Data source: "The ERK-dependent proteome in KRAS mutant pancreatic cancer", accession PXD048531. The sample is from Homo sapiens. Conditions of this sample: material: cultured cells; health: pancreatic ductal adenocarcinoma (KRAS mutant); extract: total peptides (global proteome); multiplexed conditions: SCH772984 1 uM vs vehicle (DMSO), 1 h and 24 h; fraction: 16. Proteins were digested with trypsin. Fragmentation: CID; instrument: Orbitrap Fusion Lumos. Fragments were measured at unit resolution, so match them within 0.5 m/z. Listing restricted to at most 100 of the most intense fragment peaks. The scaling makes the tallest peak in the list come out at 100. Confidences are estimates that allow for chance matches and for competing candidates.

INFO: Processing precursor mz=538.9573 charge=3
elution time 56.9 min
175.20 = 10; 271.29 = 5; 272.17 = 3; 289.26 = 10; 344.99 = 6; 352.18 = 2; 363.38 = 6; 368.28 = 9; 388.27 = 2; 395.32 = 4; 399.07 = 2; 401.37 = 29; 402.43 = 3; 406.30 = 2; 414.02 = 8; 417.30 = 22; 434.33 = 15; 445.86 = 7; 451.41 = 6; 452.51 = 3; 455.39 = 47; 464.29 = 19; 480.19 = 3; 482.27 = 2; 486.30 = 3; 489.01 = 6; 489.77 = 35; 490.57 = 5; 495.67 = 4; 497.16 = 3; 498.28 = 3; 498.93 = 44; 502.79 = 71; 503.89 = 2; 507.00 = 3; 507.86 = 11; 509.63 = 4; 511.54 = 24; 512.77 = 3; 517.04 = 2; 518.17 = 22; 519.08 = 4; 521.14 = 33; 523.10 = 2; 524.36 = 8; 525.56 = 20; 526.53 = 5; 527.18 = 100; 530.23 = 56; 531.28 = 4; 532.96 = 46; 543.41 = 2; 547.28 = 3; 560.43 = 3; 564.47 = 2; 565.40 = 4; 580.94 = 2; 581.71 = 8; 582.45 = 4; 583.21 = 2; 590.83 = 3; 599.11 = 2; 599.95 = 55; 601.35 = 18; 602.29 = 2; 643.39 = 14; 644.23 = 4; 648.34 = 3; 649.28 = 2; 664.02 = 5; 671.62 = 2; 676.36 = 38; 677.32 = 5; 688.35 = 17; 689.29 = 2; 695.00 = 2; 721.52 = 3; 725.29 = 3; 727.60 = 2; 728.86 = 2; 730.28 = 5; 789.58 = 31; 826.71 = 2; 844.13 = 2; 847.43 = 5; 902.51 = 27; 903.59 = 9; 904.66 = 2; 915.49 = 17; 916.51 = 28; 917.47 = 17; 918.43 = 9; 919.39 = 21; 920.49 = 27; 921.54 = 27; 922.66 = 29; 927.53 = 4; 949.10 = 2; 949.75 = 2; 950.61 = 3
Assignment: [TMTpro]-FIC[Carbamidomethyl]TTSAIQNR [confident]
PTMs: a TMTpro tag on the N-terminus and carbamidomethylation on C3 | Formula: C63[13C]7H116N18[15N]2O21S | Monoisotopic mass: 1613.8520 Da | Precursor mass error: -1.2 ppm | Bonds covered: 10 of 10 | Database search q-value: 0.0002 | Source protein: ATP-citrate synthase (ACLY, P53396) | Taxon: Homo sapiens | Precursor neutral mass: 1613.850 Da
Peak identities: 175.20 (y1); 289.26 (y2); 395.32 (y7 2+); 417.30 (y3); 445.86 (y8 2+); 455.39 (b5-H2O 2+); 464.29 (b5 2+); 498.93 (b6-H2O 2+); 507.86 (b6 2+); 530.23 (y4); 531.28 (y4 isotope); 532.96 (precursor-H2O 3+); 565.40 (b2); 582.45 (y10 2+); 599.95 (b8 2+); 601.35 (y5); 602.29 (y5 isotope); 688.35 (y6); 689.29 (y6 isotope); 725.29 (b3); 789.58 (y7); 927.53 (b5)